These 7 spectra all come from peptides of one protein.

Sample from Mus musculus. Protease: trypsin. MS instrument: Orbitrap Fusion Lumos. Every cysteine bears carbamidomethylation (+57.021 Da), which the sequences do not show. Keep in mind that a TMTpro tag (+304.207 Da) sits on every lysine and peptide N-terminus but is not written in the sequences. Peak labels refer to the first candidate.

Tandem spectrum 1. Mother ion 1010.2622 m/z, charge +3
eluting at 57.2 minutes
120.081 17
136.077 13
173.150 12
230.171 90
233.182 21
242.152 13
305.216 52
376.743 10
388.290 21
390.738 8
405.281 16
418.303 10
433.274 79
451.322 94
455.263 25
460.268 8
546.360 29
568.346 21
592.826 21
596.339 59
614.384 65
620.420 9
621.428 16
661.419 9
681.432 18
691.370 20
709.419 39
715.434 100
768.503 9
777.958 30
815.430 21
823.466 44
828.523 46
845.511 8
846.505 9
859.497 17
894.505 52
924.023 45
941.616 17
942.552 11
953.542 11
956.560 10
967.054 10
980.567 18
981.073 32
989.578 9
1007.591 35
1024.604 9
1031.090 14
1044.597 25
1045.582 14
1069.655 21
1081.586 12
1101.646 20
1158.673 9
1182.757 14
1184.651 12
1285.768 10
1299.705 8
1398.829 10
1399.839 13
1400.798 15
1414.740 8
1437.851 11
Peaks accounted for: 451.322 = y1, 614.384 = y2, 715.434 = y3, 828.523 = y4, 941.616 = y5, 1069.655 = y6, 1182.757 = y7, 433.274 = b1, 596.339 = b2, 709.419 = b3, 823.466 = b4, 894.505 = b5, 1007.591 = b6, 777.958 = b8(2+), 859.497 = b9(2+), 924.023 = b10(2+), 980.567 = b11(2+), 1044.597 = b12(2+), 989.578 = b6-H2O, 405.281 = a1, 568.346 = a2, 681.432 = a3, 242.152 = int(LQ), 136.077 = Y immonium, 305.216 = whole tag, 981.073 = b11(2+) 13C
Top candidate: QYINAIKDYELQLITYK
Confidence in the match: almost certain, 99%

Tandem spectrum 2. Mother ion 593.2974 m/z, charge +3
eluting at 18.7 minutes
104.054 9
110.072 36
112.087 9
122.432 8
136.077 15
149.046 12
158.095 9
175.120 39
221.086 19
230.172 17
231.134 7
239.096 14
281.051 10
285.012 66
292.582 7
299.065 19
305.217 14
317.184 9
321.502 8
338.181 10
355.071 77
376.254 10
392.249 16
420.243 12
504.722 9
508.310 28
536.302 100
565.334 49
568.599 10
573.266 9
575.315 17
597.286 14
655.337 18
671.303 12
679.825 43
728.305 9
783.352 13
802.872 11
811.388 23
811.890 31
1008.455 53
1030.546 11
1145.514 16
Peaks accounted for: 175.120 = y1, 338.181 = y2, 597.286 = y4, 783.352 = y6, 1008.455 = y8, 504.722 = y8(2+), 1145.514 = y9, 573.266 = y9(2+), 679.825 = y11(2+), 420.243 = b1, 317.184 = b3(2+), 655.337 = b9(2+), 158.095 = y1-NH3, 671.303 = y11-NH3(2+), 392.249 = a1, 104.054 = M immonium, 110.072 = H immonium, 112.087 = R-NH3 immonium, 136.077 = Y immonium, 305.217 = whole tag
Top candidate: DGRHPQGEQMYR
Confidence in the match: almost certain, 99%

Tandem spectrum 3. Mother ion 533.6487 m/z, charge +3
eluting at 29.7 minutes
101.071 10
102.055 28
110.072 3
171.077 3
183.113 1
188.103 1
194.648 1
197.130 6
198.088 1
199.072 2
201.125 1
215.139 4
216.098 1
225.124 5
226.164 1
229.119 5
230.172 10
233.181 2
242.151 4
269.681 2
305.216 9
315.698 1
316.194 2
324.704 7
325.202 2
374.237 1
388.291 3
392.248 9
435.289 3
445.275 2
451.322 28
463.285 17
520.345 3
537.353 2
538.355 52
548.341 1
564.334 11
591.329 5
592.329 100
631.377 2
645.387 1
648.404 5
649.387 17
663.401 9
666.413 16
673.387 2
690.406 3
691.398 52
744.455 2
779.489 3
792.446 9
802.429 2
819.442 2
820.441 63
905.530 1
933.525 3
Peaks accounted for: 451.322 = y1, 226.164 = y1(2+), 538.355 = y2, 269.681 = y2(2+), 666.413 = y3, 392.248 = b1, 463.285 = b2, 592.329 = b3, 691.398 = b4, 820.441 = b5, 933.525 = b6, 520.345 = y2-H2O, 648.404 = y3-H2O, 649.387 = y3-NH3, 324.704 = y3-H2O(2+), 445.275 = b2-H2O, 673.387 = b4-H2O, 802.429 = b5-H2O, 435.289 = a2, 564.334 = a3, 663.401 = a4, 792.446 = a5, 905.530 = a6, 188.103 = int(QS-CO), 198.088 = int(QS-H2O), 201.125 = int(EV-CO), 216.098 = int(QS), 229.119 = int(EV), 242.151 = int(LQ), 101.071 = Q immonium, 102.055 = E immonium, 305.216 = whole tag
Top candidate: SAEVELQSK
Confidence in the match: almost certain, 99%

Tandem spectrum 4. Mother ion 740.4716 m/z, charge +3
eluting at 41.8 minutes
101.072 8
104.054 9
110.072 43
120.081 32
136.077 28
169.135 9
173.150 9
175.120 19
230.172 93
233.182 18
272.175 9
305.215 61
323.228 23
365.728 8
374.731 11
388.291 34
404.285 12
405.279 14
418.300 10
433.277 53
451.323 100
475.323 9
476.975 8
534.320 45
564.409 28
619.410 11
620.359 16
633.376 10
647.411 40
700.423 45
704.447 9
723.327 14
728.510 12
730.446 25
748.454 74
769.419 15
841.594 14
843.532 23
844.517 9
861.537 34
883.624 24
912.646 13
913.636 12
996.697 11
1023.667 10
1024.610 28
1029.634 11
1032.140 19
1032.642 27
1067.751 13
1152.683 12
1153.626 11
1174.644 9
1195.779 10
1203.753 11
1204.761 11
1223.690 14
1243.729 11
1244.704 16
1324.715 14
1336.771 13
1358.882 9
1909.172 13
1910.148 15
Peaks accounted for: 451.323 = y1, 883.624 = y2, 996.697 = y3, 1067.751 = y4, 1195.779 = y5, 1358.882 = y6, 843.532 = y9(2+), 433.277 = b1, 534.320 = b2, 647.411 = b3, 748.454 = b4, 861.537 = b5, 1024.610 = b6, 1223.690 = b8, 1336.771 = b9, 730.446 = b4-H2O, 844.517 = b5-NH3, 405.279 = a1, 619.410 = a3, 101.072 = Q immonium, 136.077 = Y immonium, 305.215 = whole tag
Top candidate: QTLTIYQALKK
Confidence in the match: almost certain, 99%

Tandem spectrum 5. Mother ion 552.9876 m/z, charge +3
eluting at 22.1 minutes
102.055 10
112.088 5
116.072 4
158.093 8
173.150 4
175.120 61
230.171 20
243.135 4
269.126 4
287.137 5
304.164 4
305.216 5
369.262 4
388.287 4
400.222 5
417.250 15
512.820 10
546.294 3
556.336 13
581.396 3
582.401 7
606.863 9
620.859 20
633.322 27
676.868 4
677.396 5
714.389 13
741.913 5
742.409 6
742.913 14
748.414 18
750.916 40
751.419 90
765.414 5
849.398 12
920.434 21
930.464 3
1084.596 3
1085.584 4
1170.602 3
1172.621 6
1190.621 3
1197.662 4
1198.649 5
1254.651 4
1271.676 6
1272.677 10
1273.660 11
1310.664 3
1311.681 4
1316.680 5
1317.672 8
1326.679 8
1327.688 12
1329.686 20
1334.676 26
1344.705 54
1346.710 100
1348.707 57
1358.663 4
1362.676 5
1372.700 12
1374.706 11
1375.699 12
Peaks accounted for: 175.120 = y1, 304.164 = y2, 417.250 = y3, 546.294 = y4, 633.322 = y5, 849.398 = y7, 920.434 = y8, 369.262 = b1(2+), 512.820 = b4(2+), 556.336 = b5(2+), 620.859 = b6(2+), 677.396 = b7(2+), 741.913 = b8(2+), 158.093 = y1-NH3, 287.137 = y2-NH3, 400.222 = y3-NH3, 102.055 = E immonium, 112.088 = R-NH3 immonium, 305.216 = whole tag, 742.409 = b8(2+) 13C
Top candidate: KASESELER
Confidence in the match: almost certain, 99%

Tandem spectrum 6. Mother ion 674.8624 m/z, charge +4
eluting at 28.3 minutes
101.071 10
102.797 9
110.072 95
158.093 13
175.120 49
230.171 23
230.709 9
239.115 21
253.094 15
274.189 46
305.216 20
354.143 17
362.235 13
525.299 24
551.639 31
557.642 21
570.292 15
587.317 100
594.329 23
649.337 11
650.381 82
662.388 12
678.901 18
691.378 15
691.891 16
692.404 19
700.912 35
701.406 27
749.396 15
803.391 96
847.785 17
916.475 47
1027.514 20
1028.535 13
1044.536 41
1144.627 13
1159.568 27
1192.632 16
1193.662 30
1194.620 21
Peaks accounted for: 175.120 = y1, 274.189 = y2, 587.317 = y5, 803.391 = y7, 916.475 = y8, 1044.536 = y9, 1159.568 = y10, 362.235 = b1, 525.299 = b2, 650.381 = b6(2+), 700.912 = b7(2+), 551.639 = b9(3+), 594.329 = b10(3+), 158.093 = y1-NH3, 570.292 = y5-NH3, 1027.514 = y9-NH3, 691.891 = b7-H2O(2+), 692.404 = b7-NH3(2+), 239.115 = int(TH), 253.094 = int(HD), 354.143 = int(DTH), 101.071 = Q immonium, 110.072 = H immonium, 305.216 = whole tag
Top candidate: GYLNKDTHDQLSEPSEVR
Confidence in the match: almost certain, 99%

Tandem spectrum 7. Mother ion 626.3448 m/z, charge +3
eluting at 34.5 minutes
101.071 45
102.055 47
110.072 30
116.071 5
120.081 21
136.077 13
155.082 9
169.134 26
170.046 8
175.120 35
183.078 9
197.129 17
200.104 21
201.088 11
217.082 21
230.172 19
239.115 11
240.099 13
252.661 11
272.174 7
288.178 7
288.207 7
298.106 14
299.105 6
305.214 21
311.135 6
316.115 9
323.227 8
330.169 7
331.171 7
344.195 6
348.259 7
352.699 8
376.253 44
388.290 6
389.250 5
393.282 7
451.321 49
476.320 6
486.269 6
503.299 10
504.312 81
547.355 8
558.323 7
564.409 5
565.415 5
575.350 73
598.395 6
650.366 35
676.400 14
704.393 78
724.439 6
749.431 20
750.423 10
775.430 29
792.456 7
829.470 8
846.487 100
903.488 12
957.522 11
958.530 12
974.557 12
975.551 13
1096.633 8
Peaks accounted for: 175.120 = y1, 288.207 = y2, 389.250 = y3, 503.299 = y4, 650.366 = y5, 749.431 = y6, 846.487 = y7, 376.253 = b1, 504.312 = b2, 575.350 = b3, 704.393 = b4, 775.430 = b5, 903.488 = b6, 486.269 = y4-NH3, 957.522 = y8-NH3, 558.323 = b3-NH3, 348.259 = a1, 476.320 = a2, 547.355 = a3, 676.400 = a4, 169.134 = int(PV-CO), 183.078 = int(AE-H2O), 197.129 = int(PV), 200.104 = int(QA), 201.088 = int(AE), 101.071 = Q immonium, 102.055 = E immonium, 120.081 = F immonium, 305.214 = whole tag, 958.530 = y8-NH3 13C
Top candidate: AQAEAQQPVFNTLR
Confidence in the match: almost certain, 99%

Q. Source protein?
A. Plectin (Plec, Q9QXS1).